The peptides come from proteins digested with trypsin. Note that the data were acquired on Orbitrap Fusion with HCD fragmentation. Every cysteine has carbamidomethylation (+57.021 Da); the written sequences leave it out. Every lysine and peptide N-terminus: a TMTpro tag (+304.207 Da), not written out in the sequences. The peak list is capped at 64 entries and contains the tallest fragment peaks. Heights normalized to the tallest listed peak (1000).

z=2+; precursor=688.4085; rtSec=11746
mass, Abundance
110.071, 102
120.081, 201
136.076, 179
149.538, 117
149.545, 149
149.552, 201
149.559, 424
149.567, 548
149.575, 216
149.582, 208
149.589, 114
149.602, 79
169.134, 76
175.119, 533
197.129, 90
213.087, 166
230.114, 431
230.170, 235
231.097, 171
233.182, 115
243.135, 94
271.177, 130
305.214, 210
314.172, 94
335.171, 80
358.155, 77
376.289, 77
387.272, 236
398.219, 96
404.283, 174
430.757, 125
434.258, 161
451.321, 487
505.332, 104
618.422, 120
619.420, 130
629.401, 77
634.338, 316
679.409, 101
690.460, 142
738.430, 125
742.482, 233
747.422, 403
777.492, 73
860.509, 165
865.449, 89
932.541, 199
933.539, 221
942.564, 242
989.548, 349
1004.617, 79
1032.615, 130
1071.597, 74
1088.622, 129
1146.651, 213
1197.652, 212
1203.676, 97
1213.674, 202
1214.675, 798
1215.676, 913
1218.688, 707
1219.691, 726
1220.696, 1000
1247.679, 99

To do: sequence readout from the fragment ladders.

From precursor m/z 688.4085 and charge 2+, the neutral mass comes to 1374.802 Da.

y ladder, read from the C-terminal end, beginning with water plus a proton (19.018):
y1 175.119: +156.101 = R
y3 387.272: +212.153 = a mass that would fit L/I + V
y5 629.401: +242.129 = a mass that would fit E + L/I
y6 742.482: +113.081 = L/I
y8 942.564: +200.082 = a mass that would fit A + E
Whole peptide (MH+) minus the last y ion: 433.25 = E with the terminal +304.21

b ladder from the N-terminus, baseline proton = 1.007:
b1 434.258: +433.251 = E with the terminal +304.21
b3 634.338: +200.080 = a mass that would fit A + E
b4 747.422: +113.084 = L/I
b5 860.509: +113.087 = L/I
b6 989.548: +129.039 = E
b7 1088.622: +99.074 = V
Mass difference, last b ion to MH+ minus H2O: 269.18 = a mass that would fit L/I + R

b 1088.622 plus y 175.119 differs from the neutral mass plus two protons by 113.08 = L/I

Putting the steps together: E<200.080>LLEVLR. This is not a full sequence. Mass does not tell L from I, so L stands for either.

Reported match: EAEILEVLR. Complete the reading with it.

200.080 = AE (calculated 200.080)
Calculated mass 1374.804 Da; observed 1374.802 Da.

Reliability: confident, 99%
Peaks accounted for: 175.119: y_1 | 271.177: y_2-NH3 | 305.214: tag ion | 314.172: int AEI | 387.272: y_3 | 434.258: b_1 | 629.401: y_5 | 634.338: b_3 | 679.409: parent-H2O²⁺ | 742.482: y_6 | 747.422: b_4 | 860.509: b_5 | 942.564: y_8 | 989.548: b_6 | 1088.622: b_7